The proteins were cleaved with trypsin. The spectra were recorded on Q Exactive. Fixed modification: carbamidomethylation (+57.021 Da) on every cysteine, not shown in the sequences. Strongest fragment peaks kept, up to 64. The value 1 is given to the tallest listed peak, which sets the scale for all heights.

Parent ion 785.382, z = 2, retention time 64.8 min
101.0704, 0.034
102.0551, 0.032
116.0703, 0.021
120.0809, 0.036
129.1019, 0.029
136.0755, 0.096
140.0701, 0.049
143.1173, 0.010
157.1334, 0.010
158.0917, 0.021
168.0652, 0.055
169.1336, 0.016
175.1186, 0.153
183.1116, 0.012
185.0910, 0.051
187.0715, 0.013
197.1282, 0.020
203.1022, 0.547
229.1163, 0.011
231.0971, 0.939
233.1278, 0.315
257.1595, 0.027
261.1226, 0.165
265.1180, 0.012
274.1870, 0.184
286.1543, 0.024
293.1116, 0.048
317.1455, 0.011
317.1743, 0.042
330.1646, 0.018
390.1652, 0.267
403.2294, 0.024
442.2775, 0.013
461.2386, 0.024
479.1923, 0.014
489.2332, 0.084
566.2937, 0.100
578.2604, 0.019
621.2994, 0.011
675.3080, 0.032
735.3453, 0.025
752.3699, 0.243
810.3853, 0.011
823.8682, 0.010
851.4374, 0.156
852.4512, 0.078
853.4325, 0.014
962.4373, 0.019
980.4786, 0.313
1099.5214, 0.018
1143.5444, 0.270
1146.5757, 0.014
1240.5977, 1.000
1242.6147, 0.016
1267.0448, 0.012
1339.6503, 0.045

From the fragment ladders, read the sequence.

Converting the precursor at m/z 785.382 (2+) to neutral mass gives 1568.749 Da.

y ladder, starting at 19.018 for water plus a proton, read from the C-terminus:
y1 175.1186: +156.1008 = R
y2 274.1870: +99.0684 = V
y3 403.2294: +129.0424 = E
y4 566.2937: +163.0643 = Y
y5 752.3699: +186.0762 = W
y6 851.4374: +99.0675 = V
y7 980.4786: +129.0412 = E
y8 1143.5444: +163.0658 = Y
y9 1240.5977: +97.0533 = P
MH+ exceeds the last y ion by 329.16, corresponding to an unassigned stretch

The b ions, taken from the N-terminus, build up from a proton (1.007):
b2 231.0971: +230.0898 = a gap, perhaps E + T, or M + V
b3 330.1646: +99.0675 = V

The steps fix [230.0898 Da]VPYEVWYEVR, where a mass stands for residues that they leave open.

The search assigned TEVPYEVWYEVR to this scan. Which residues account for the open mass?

230.0898: TE, 230.090 by calculation
Peptide mass: 1568.751 Da (calculated).

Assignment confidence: confident, 99%
Fragment ions: 175.1186 y1; 274.1870 y2; 403.2294 y3; 566.2937 y4; 752.3699 y5; 851.4374 y6; 980.4786 y7; 1143.5444 y8; 1240.5977 y9; 231.0971 b2; 330.1646 b3; 158.0917 y1-NH3; 257.1595 y2-NH3; 735.3453 y5-NH3; 203.1022 a2; 169.1336 int VP-CO; 197.1282 int VP; 229.1163 int EV; 233.1278 int PY-CO; 261.1226 int PY; 265.1180 int YE-CO; 286.1543 int VW; 293.1116 int YE; 390.1652 int PYE; 479.1923 int WYE; 489.2332 int EVPY; 578.2604 int YEVW; 675.3080 int PYEVW; 102.0551 imm(E); 136.0755 imm(Y)